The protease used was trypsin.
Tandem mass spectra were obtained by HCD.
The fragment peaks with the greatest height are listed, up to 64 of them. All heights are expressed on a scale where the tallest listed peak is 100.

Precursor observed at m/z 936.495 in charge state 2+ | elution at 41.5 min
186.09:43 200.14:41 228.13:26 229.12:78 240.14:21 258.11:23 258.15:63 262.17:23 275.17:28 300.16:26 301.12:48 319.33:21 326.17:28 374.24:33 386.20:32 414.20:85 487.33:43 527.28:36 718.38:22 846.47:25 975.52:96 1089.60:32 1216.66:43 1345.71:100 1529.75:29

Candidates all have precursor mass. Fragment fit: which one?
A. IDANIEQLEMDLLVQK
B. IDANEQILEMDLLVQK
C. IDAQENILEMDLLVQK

Answer: A

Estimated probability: 0.99
Peak labels: 186.09 -> internal-AN; 200.14 -> internal-NI-CO; 228.13 -> internal-NI; 229.12 -> b2; 258.15 -> y2-NH3; 275.17 -> y2; 300.16 -> b3; 301.12 -> internal-DAN; 374.24 -> y3; 386.20 -> a4; 414.20 -> b4; 487.33 -> y4; 527.28 -> b5; 846.47 -> y7; 975.52 -> y8; 1216.66 -> y10; 1345.71 -> y11